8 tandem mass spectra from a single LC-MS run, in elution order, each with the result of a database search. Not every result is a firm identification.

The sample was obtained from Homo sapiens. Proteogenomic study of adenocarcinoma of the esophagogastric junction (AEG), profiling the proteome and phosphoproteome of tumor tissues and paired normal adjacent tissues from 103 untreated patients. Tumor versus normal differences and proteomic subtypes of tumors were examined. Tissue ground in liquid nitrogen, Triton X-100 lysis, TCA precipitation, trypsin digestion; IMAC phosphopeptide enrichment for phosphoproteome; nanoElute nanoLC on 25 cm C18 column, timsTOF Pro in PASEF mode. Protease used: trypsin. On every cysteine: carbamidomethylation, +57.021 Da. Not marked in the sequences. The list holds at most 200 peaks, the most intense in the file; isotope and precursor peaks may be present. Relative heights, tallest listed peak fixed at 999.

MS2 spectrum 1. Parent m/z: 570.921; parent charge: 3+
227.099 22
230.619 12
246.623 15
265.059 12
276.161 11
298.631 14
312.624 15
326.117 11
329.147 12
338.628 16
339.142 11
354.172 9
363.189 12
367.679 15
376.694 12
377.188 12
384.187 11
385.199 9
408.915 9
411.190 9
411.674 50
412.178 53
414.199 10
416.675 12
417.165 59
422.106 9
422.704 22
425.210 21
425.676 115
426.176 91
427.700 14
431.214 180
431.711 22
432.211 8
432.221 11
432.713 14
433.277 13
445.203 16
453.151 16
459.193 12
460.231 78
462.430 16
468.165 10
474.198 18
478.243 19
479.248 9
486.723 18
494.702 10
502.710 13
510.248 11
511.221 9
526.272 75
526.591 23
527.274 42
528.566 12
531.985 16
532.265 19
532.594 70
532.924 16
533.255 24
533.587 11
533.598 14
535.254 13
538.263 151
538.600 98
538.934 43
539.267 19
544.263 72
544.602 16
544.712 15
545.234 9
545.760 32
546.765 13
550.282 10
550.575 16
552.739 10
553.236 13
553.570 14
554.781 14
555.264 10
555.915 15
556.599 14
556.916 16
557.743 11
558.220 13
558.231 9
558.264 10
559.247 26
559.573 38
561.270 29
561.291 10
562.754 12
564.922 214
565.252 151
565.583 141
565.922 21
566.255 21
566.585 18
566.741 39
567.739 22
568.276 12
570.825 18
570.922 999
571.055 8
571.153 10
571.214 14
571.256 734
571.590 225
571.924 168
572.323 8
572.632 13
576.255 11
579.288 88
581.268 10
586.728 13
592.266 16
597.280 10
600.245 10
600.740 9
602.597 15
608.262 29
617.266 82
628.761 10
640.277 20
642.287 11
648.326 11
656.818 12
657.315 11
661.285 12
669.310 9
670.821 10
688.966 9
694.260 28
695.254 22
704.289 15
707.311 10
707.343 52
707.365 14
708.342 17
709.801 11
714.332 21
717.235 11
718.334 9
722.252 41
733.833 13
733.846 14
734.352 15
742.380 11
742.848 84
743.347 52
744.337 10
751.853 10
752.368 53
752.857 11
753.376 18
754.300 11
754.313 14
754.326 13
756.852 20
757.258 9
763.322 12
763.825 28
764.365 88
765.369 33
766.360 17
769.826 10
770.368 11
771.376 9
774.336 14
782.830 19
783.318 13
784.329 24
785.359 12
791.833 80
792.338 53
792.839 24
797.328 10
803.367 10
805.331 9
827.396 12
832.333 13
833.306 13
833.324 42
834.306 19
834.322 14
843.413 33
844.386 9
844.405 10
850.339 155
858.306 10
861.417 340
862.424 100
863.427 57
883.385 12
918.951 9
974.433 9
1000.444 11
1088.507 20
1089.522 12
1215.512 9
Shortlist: no confident match

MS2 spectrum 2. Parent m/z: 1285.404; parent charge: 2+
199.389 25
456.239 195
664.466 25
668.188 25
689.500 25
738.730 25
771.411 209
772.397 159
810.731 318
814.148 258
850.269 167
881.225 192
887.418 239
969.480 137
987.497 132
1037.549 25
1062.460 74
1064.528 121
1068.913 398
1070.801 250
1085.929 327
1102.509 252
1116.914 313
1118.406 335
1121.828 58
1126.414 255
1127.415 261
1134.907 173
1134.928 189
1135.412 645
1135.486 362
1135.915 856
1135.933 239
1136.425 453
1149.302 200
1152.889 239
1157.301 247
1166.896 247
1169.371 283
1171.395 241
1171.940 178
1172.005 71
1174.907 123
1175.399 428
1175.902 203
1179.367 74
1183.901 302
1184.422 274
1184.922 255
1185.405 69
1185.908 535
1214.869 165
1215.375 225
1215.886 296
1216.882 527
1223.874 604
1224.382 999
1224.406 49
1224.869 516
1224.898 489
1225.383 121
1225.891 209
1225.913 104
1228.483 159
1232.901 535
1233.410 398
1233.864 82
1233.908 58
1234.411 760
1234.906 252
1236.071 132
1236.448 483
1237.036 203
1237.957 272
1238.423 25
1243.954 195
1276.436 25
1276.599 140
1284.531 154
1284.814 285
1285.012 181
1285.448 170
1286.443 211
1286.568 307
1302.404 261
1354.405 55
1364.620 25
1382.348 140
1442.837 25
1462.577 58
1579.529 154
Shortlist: none found

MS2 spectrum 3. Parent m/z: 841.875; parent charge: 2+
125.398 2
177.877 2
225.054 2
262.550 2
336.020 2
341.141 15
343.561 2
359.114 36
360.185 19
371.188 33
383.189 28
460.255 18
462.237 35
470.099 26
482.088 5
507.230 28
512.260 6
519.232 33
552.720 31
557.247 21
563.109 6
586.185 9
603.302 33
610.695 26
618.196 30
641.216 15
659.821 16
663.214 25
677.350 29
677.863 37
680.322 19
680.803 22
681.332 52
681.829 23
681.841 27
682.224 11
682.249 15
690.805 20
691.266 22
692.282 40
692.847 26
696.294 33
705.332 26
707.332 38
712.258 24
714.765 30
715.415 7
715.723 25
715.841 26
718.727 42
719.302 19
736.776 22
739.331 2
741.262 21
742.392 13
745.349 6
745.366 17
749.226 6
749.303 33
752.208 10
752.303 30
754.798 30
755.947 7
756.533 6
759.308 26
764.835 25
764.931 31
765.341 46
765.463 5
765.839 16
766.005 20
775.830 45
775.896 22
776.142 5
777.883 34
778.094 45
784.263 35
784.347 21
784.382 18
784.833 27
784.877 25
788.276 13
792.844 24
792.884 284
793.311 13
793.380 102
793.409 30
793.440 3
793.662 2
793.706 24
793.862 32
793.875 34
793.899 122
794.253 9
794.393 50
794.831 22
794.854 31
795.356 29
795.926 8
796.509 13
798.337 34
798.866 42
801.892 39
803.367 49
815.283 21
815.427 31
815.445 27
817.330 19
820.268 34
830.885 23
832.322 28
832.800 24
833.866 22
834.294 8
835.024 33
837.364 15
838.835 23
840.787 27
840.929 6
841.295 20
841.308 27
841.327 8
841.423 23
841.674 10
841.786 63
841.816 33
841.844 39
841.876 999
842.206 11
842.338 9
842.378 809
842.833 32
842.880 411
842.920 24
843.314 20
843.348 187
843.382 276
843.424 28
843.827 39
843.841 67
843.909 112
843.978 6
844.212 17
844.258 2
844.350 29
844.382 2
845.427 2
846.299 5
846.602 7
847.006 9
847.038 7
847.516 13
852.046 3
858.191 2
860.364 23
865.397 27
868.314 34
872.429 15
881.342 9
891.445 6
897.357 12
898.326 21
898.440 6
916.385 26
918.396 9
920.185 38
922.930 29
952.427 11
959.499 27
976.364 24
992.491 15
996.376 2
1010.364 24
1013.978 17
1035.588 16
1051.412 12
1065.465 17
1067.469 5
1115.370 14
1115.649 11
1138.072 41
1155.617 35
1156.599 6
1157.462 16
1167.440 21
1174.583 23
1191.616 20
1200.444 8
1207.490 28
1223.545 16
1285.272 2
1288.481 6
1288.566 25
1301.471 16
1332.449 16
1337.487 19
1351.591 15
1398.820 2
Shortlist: unassigned

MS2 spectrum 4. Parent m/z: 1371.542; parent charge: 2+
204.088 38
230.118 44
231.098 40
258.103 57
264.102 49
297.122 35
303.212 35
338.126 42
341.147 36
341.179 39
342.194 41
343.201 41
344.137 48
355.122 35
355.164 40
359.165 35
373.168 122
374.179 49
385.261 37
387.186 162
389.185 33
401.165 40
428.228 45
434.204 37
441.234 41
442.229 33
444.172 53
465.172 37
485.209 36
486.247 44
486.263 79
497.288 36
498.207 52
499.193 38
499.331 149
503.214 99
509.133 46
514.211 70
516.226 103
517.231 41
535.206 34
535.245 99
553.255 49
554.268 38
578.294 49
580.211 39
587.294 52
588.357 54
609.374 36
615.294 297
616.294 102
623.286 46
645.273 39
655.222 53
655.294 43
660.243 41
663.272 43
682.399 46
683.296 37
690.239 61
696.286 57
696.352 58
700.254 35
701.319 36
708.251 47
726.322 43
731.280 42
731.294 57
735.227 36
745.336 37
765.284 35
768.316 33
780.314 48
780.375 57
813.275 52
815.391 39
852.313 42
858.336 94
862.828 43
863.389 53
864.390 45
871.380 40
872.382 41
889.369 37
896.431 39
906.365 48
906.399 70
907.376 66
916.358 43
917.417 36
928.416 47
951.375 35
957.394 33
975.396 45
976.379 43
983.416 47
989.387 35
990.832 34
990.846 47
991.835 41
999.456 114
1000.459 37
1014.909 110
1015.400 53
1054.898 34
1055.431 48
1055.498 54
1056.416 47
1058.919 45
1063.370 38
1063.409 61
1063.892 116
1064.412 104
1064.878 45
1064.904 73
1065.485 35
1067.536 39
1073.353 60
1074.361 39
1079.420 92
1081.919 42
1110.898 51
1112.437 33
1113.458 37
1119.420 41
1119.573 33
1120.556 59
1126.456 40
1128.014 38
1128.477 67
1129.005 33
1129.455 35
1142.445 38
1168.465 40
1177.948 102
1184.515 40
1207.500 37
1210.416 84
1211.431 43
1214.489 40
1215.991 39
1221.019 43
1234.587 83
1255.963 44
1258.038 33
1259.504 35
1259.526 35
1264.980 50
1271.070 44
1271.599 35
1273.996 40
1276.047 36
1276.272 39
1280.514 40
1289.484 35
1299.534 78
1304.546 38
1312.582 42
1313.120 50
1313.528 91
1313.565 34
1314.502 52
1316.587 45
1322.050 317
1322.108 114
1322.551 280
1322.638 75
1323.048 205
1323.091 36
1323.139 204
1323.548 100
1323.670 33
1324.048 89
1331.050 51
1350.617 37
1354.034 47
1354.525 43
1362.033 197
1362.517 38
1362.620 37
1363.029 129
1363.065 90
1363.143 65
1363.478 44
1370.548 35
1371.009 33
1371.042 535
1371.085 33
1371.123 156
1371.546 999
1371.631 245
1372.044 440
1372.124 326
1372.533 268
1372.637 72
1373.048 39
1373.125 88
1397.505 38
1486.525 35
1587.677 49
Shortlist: not identified

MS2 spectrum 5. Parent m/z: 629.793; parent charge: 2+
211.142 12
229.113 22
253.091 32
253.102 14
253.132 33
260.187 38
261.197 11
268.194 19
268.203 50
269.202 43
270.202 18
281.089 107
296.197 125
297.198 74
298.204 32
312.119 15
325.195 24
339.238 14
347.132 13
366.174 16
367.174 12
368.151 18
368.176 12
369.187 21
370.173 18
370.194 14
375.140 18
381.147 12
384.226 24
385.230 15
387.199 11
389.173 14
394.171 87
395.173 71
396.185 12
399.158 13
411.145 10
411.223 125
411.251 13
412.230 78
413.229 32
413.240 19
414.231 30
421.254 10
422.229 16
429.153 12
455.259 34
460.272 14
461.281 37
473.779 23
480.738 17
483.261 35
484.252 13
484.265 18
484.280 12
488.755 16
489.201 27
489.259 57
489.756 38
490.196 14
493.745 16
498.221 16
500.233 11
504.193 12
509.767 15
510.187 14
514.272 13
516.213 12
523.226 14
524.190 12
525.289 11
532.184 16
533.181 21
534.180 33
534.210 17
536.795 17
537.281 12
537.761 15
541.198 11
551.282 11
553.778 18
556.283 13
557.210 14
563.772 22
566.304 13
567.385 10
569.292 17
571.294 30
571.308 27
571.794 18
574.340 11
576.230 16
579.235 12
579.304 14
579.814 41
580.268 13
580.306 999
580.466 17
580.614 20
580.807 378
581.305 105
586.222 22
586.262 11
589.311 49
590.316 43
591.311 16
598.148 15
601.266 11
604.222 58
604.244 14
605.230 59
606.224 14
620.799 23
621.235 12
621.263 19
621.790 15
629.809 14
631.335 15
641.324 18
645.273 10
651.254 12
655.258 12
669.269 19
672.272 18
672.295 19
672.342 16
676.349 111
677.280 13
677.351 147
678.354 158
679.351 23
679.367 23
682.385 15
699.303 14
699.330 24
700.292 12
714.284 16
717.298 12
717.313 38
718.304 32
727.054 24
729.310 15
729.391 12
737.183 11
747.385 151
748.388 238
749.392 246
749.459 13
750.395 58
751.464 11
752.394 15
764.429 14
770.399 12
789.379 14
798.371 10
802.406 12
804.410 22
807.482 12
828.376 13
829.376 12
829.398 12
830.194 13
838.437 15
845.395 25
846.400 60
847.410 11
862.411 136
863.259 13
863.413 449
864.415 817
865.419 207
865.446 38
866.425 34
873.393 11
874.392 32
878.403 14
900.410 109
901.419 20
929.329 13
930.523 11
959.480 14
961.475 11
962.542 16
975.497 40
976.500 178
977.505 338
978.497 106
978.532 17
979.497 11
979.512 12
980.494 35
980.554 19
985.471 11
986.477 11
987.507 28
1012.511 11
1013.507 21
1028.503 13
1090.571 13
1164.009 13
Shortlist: unknown

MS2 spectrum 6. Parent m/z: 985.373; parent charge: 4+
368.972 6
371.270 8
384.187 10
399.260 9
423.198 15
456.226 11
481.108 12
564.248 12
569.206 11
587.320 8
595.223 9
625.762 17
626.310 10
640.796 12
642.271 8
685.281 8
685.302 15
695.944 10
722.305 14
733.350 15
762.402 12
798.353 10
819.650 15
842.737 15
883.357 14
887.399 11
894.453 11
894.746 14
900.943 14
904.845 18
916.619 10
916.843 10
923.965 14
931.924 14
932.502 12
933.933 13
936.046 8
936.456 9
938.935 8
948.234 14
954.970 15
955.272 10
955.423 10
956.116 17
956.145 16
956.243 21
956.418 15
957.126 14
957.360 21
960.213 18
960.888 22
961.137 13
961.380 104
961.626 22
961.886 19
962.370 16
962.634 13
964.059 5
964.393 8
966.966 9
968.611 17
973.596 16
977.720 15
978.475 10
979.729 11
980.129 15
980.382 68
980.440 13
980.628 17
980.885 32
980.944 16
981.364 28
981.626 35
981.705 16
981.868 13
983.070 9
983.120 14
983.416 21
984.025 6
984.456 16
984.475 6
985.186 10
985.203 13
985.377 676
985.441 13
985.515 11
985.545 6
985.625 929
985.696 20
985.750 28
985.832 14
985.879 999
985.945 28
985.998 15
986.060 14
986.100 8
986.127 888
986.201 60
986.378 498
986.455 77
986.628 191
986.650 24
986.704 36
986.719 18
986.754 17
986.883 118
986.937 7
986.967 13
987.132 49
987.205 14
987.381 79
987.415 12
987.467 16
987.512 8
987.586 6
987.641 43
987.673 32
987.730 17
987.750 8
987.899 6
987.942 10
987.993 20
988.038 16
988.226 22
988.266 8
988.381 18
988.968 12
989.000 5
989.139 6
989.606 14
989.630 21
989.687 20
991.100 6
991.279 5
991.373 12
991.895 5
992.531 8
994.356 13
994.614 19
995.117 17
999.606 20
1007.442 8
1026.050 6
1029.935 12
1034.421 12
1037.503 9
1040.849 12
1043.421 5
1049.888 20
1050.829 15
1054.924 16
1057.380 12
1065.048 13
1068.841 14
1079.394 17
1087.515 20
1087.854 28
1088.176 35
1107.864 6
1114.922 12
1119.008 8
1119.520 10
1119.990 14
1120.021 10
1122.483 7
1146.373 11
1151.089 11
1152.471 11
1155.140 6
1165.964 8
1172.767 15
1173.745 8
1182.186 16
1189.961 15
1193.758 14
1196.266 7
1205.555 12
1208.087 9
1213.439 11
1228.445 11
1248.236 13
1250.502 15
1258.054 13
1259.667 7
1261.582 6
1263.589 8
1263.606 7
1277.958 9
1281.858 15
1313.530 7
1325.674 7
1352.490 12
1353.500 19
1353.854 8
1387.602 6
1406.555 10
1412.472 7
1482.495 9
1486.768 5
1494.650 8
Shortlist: no peptide assigned

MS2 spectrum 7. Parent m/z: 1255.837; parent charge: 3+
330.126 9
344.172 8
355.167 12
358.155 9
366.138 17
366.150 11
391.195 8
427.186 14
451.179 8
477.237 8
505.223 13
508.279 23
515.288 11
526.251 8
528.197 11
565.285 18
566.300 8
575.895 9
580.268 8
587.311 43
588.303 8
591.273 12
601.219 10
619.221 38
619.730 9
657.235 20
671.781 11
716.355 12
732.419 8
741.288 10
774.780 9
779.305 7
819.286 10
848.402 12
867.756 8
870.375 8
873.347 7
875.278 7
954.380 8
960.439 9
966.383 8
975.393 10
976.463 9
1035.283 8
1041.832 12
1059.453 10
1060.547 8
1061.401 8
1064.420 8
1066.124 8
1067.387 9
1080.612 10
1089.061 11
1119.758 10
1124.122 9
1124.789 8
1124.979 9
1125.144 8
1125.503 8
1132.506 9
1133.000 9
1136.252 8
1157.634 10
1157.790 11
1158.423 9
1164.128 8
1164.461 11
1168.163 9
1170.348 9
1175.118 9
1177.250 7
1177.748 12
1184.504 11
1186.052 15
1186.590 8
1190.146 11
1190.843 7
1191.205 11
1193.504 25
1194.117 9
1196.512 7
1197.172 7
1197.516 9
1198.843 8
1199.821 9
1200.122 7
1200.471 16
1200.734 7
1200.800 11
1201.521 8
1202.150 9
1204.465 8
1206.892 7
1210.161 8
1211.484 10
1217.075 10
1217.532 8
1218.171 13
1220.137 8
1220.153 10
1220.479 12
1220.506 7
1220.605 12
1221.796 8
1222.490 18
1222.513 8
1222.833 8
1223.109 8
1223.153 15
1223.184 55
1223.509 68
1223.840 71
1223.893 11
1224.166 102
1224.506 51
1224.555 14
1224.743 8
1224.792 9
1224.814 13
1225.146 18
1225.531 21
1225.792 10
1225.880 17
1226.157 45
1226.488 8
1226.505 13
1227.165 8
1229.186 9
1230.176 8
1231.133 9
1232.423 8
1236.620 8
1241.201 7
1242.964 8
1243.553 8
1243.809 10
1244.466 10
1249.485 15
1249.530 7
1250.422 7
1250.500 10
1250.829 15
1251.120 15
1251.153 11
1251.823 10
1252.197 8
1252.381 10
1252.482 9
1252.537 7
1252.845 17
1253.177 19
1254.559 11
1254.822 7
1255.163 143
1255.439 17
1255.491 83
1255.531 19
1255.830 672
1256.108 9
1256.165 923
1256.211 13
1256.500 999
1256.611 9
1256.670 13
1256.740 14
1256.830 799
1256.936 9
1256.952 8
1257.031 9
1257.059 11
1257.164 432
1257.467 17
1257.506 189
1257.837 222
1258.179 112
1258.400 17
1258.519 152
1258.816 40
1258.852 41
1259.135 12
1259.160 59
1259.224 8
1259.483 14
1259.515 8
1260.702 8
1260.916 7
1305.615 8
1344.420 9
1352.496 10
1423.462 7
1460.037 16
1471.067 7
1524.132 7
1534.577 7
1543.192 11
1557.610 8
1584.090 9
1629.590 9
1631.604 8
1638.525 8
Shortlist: not identified

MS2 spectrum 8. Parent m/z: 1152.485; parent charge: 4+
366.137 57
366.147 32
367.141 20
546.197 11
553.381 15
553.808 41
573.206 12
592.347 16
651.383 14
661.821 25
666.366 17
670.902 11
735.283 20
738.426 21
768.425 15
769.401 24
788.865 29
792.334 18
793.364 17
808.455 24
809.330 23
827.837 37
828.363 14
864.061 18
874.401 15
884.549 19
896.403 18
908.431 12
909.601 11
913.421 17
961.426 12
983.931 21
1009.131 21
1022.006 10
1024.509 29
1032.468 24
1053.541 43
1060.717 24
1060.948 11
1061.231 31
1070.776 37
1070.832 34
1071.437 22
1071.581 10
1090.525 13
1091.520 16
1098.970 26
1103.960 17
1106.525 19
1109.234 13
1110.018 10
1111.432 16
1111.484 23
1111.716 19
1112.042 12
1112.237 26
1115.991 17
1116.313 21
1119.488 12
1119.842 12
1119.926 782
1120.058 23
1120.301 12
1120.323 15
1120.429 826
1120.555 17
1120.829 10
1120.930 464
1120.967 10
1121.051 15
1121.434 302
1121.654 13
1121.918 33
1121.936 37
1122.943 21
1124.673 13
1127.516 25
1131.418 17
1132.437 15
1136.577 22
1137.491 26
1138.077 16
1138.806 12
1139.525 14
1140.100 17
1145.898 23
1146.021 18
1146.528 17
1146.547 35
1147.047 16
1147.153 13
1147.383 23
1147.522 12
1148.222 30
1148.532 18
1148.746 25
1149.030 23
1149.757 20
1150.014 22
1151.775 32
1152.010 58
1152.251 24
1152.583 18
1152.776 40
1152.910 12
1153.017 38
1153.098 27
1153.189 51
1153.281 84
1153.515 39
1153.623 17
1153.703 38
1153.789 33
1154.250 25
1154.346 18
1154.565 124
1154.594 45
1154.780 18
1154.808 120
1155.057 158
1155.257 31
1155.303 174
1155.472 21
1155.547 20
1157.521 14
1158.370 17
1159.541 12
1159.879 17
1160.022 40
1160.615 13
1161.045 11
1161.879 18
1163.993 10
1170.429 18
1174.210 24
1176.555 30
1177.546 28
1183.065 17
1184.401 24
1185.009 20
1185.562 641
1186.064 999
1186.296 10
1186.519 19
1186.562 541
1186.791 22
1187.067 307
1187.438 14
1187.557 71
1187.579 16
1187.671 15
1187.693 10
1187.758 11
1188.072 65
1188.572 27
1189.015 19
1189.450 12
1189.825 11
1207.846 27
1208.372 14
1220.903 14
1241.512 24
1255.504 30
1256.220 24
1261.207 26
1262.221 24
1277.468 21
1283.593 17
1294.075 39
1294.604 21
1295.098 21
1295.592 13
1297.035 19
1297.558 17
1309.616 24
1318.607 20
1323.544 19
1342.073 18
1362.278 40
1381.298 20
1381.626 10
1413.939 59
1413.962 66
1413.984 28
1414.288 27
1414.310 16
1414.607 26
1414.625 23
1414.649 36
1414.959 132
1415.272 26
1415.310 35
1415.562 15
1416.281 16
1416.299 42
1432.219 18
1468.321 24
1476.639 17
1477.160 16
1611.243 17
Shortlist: no reliable match